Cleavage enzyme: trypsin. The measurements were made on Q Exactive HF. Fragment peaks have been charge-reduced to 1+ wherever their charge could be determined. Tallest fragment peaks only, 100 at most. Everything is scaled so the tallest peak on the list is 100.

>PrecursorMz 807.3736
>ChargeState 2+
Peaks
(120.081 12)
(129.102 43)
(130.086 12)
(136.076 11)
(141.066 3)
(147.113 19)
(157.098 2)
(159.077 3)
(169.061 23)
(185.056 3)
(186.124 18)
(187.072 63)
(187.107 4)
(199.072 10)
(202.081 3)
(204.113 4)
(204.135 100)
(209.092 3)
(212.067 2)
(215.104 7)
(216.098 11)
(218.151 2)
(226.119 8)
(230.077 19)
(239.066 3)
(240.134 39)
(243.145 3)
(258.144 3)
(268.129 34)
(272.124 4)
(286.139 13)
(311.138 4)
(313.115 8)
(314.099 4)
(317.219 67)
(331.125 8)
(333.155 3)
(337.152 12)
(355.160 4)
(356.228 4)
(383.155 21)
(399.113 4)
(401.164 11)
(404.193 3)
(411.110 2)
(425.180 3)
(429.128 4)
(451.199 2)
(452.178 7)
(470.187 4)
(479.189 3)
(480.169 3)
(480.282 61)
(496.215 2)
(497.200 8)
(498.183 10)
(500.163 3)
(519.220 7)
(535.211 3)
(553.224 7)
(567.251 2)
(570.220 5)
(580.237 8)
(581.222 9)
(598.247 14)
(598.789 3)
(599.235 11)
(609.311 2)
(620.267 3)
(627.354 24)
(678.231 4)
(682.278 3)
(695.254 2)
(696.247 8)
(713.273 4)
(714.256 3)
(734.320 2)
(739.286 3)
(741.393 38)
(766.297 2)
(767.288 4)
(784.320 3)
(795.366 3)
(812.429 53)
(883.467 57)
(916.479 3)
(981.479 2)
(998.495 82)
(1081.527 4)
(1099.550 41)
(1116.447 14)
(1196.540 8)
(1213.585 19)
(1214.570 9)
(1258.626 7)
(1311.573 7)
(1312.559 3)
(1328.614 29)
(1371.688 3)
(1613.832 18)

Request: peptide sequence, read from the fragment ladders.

Since the precursor at m/z 807.3736 has charge 2+, its neutral mass is 1612.733 Da.

Reading from the C-terminal end, the y series starts at water plus a proton (19.018):
y1 147.113: +128.095 = K
y2 204.135: +57.022 = G
y3 317.219: +113.084 = L/I
y4 480.282: +163.063 = Y
y5 627.354: +147.072 = F
y6 741.393: +114.039 = N
y7 812.429: +71.036 = A
y8 883.467: +71.038 = A
y9 998.495: +115.028 = D
y10 1099.550: +101.055 = T
y11 1213.585: +114.035 = N
y12 1328.614: +115.029 = D
What is left from the last y ion to MH+: 285.13 = possibly E + R (order not shown)

b ions, from the N-terminus, starting at a proton (1.007):
b? 187.072: +186.065 = possibly W, or A + D, or E + G (order not shown)
b? 286.139: +99.067 = V
b? 401.164: +115.025 = D

The steps fix [186.065 Da]VDNTDAANFYLGK, where a mass stands for residues that they leave open. Mass does not tell L from I, so L stands for either.

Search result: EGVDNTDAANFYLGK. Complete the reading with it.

186.065: EG, 186.064 by calculation
Calculated mass 1612.737 Da; observed 1612.733 Da.

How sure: 99%
Annotation: y2+ (204.135) | y9+ (998.495) | y3+ (317.219) | b2+ (187.072) | y4+ (480.282) | y8+ (883.467) | y7+ (812.429) | y1-H2O+ (129.102) | y10+ (1099.550) | y6+ (741.393) | b3-H2O+ (268.129) | y12+ (1328.614) | y5+ (627.354) | b2-H2O+ (169.061) | b4-H2O+ (383.155) | y11+ (1213.585) | internal-DN (230.077) | y1+ (147.113) | y2-H2O+ (186.124) | b6-H2O+ (598.247) | b3+ (286.139) | y1-NH3+ (130.086) | immonium F (120.081) | b4+ (401.164) | internal-NT (216.098) | b6-NH3+ (599.235) | immonium Y (136.076) | b5-NH3+ (498.183) | b5-H2O+ (497.200) | internal-DNT-H2O (313.115) | internal-DNT (331.125) | internal-VD (215.104) | b7-H2O+ (713.273) | y10-H2O+ (1081.527) | y2-NH3+ (187.107) | internal-FY (311.138) | internal-GVD (272.124) | internal-ANF (333.155) | internal-NFY (425.180) | internal-AANF (404.193) | a3+ (258.144) | a2+ (159.077) | b7-NH3+ (714.256) | internal-DN-CO (202.081) | y11-NH3++ (598.789) | internal-GV (157.098)